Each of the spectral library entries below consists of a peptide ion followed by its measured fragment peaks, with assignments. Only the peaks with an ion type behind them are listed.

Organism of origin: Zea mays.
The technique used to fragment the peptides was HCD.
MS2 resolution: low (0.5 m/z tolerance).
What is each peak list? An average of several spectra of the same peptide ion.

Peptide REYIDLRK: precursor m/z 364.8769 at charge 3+
136.1 67 [imm Y],
147.2 8 [y1],
208.9 18 [y3^2],
268.2 5 [b2-H2O],
269.2 15 [b2-NH3],
285.3 5 [y2-H2O],
286.3 100 [b2],
303.3 14 [y2],
399.4 9 [y3-NH3],
416.4 53 [y3],
417.4 8 [y3 iso1],
421.3 91 [a3],
431.3 5 [b3-H2O],
432.3 6 [b3-NH3],
449.3 69 [b3],
450.3 12 [b3 iso1],
513.4 7 [y4-H2O],
531.4 43 [y4],
532.4 7 [y4 iso1],
562.4 6 [b4],
644.5 3 [y5],
677.4 14 [b5],
678.4 4 [b5 iso1]
Confidence: 99%

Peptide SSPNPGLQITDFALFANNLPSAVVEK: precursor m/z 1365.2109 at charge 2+
129.1 9 [y1-H2O],
147.1 9 [y1 or a2],
258.1 12 [y2-H2O],
276.1 9 [y2],
375.1 23 [y3],
386.1 10 [b4],
474.2 14 [y4],
512.3 9 [a6],
540.3 9 [b6],
545.3 10 [y5],
636.2 8 [b7-NH3],
653.2 11 [b7],
711.3 9 [y7-H2O],
729.4 100 [y7],
730.4 26 [y7 iso1],
764.3 12 [b8-NH3],
781.4 10 [b8],
842.5 14 [y8],
894.3 12 [b9],
956.5 10 [y9],
1070.6 19 [y10],
1141.6 22 [y11],
1142.7 10 [y11 iso1],
1172.8 43 [y22^2],
1278.3 31 [y24^2],
1288.7 31 [y12],
1289.7 13 [y12 iso1],
1401.7 12 [y13],
1472.7 12 [y14]
Confidence: 99%

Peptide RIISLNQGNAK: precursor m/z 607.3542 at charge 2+
147.1 69 [y1],
200.2 13 [y2-H2O],
218.2 50 [y2],
270.3 22 [b2],
315.3 18 [y3-NH3],
332.3 19 [y3],
355.3 18 [a3],
383.3 39 [b3],
389.3 25 [y4],
452.4 11 [b4-H2O],
470.4 27 [b4],
517.4 14 [y5],
534.5 24 [b10^2],
555.5 27 [a5],
583.5 44 [b5],
584.5 12 [b5 iso1],
598.8 100 [precursor-H2O^2],
631.4 13 [y6],
697.5 70 [b6],
698.5 20 [b6 iso1],
797.6 29 [a7],
825.6 46 [b7],
826.6 14 [b7 iso1],
831.6 13 [y8],
854.6 15 [a8],
882.6 56 [b8],
883.6 17 [b8 iso1],
968.6 21 [a9],
979.7 12 [b9-NH3],
996.6 72 [b9],
997.6 32 [b9 iso1],
1057.6 12 [y10],
1067.7 41 [b10],
1068.7 23 [b10 iso1]
Confidence: 99%

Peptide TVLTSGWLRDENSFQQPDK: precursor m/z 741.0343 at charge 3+
359.3 48 [y3],
469.3 7 [y4-H2O],
470.3 11 [y4-NH3],
471.4 4 [y4-NH3 iso1],
598.4 4 [y5-NH3],
615.4 4 [y5],
762.5 4 [y6],
831.9 5 [y13^2],
849.5 4 [y7],
860.7 19 [y14^2],
904.2 41 [y15^2],
954.7 57 [y16^2],
1001.9 7 [y17-H2O^2],
1011.3 100 [y17^2],
1092.6 3 [y9],
1662.9 13 [y13],
1663.9 7 [y13 iso1]
Confidence: 99%

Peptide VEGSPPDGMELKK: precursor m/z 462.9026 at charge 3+
147.1 33 [y1],
201.2 53 [a2],
229.2 19 [b2],
275.2 12 [y2],
286.2 7 [b3],
355.2 7 [b4-H2O],
388.4 12 [y3],
459.5 22 [y8^2],
470.3 7 [b5],
508.1 100 [y9^2],
517.4 8 [y4],
705.5 20 [y6],
706.5 7 [y6 iso1],
820.5 14 [y7],
821.4 7 [y7 iso1],
899.5 7 [y8-H2O],
917.6 51 [y8],
918.6 24 [y8 iso1],
1014.6 12 [y9],
1015.6 9 [y9 iso1]
Confidence: 99%

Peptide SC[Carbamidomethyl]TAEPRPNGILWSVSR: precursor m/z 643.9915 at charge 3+
157.1 2 [y1-H2O],
159.0 5 [imm W],
175.2 5 [y1],
220.1 4 [a2],
248.1 8 [b2],
331.2 3 [b3-H2O],
349.2 2 [b3],
361.3 2 [y3],
448.3 9 [y4],
634.4 13 [y5],
635.4 4 [y5 iso1],
691.7 100 [y12^2],
747.6 11 [y6],
748.5 4 [y6 iso1],
756.2 12 [y13^2],
791.7 42 [y14^2],
842.3 94 [y15^2],
1031.7 2 [y9],
1070.7 2 [b10],
1128.7 9 [y10],
1129.7 5 [y10 iso1]
Confidence: 99%